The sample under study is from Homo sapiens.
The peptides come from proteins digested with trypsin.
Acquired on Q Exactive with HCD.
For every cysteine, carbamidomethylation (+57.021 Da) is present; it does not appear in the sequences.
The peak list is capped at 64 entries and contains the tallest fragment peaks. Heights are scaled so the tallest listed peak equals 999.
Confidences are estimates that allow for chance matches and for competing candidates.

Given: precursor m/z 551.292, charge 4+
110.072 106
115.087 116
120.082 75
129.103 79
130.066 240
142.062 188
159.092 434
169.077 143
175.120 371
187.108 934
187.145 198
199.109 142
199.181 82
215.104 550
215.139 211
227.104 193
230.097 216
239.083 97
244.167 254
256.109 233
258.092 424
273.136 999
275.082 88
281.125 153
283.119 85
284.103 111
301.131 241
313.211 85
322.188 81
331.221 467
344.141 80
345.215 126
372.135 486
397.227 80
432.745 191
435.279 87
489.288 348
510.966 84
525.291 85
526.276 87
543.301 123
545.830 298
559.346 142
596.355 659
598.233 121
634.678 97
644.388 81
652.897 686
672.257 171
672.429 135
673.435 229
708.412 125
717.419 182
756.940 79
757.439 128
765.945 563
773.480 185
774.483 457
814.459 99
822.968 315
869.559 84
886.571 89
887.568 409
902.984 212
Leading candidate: NWPCNPELTLIAHLPDRR
Estimated probability: 0.99
Modified residues: only the fixed ones
Theoretical neutral mass: 2201.1164 Da
Matched intensity: 65%
Bond coverage: 14 of 17
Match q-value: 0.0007
Precursor neutral mass: 2201.139 Da
Peak annotations: {"110.07": "imm H", "159.09": "imm W", "175.12": "y(1)", "187.15": "LT-CO internal", "199.11": "PE-CO internal", "215.14": "LT internal", "227.10": "PE internal", "230.10": "PC-CO internal", "258.09": "PC internal", "273.14": "a(2)", "275.08": "CN internal", "283.12": "b(2)-H2O", "284.10": "b(2)-NH3", "301.13": "b(2)", "313.21": "y(2)-H2O", "322.19": "IAH internal", "331.22": "y(2)", "372.14": "PCN internal", "397.23": "y(6) 2+", "432.75": "y(7) 2+", "489.29": "y(8) 2+", "510.97": "y(13) 3+", "525.29": "y(4)-H2O", "526.28": "y(4)-NH3", "543.30": "y(4)", "545.83": "y(9) 2+", "596.36": "y(10) 2+", "598.23": "PCNPE internal", "634.68": "y(16) 3+", "644.39": "y(11)-NH3 2+", "652.90": "y(11) 2+", "672.26": "b(5)", "708.41": "y(12)-H2O 2+", "717.42": "y(12) 2+", "756.94": "y(13)-H2O 2+", "757.44": "y(13)-NH3 2+", "765.95": "y(13) 2+", "814.46": "y(14)-NH3 2+", "822.97": "y(14) 2+", "902.98": "y(15) 2+"}